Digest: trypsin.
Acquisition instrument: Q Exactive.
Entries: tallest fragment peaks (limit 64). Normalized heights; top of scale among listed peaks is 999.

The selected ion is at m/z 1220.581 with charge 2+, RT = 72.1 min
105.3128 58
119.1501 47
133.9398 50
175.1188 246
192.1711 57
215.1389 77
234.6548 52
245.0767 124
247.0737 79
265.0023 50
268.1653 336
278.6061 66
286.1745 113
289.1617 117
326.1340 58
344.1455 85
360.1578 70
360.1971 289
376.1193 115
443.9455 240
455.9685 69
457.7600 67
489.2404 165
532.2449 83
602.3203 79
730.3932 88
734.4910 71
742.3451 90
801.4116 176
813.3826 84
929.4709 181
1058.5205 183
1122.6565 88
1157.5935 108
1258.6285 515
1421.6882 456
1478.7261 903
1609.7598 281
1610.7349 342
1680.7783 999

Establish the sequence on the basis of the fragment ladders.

With a charge of 2+, the precursor at m/z 1220.581 amounts to 2439.147 Da as a neutral molecule.

y ions, from the C-terminus, starting at water plus a proton (19.018):
y1 175.1188: +156.1010 = R
y2 289.1617: +114.0429 = N
y3 360.1971: +71.0354 = A
y4 489.2404: +129.0433 = E
y5 602.3203: +113.0799 = L/I
y6 730.3932: +128.0729 = Q
y7 801.4116: +71.0184 = A
y8 929.4709: +128.0593 = Q
y9 1058.5205: +129.0496 = E
y10 1157.5935: +99.0730 = V
y11 1258.6285: +101.0350 = T
y12 1421.6882: +163.0597 = Y
y13 1478.7261: +57.0379 = G
y14 1609.7598: +131.0337 = M
y15 1680.7783: +71.0185 = A
From: last y ion; to: whole peptide (MH+); difference: 759.38 = an unassigned stretch

The b ions, taken from the N-terminus, build up from a proton (1.007):
b? 286.1745: +285.1672 = tentatively V + W, order unknown
b? 532.2449: +246.0704 = tentatively D + M, order unknown

The complement of y 1680.7783 lies 228.14 from b 532.2449: an unassigned stretch

That gives [285.1672][246.0704][228.14]AMGYTVEQAQLEANR; these steps do not settle the rest. L stands for leucine or isoleucine, which have the same mass.

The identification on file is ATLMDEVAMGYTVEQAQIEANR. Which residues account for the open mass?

285.1672 Da is ATL, whose residues add up to 285.169.
246.0704 Da is MD, whose residues add up to 246.067.
228.14 Da is EV, whose residues add up to 228.111.
Peptide mass: 2439.141 Da (calculated).

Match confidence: 99%
Marked peaks: 175.1188 y1; 289.1617 y2; 360.1971 y3; 489.2404 y4; 602.3203 y5; 730.3932 y6; 801.4116 y7; 929.4709 y8; 1058.5205 y9; 1157.5935 y10; 1258.6285 y11; 1421.6882 y12; 1478.7261 y13; 1609.7598 y14; 1680.7783 y15; 286.1745 b3; 532.2449 b5; 268.1653 b3-H2O; 742.3451 b7-H2O; 813.3826 b8-H2O; 215.1389 int TL; 245.0767 int DE; 247.0737 int MD; 326.1340 int DEV-H2O; 344.1455 int DEV; 360.1578 int LMD; 376.1193 int MDE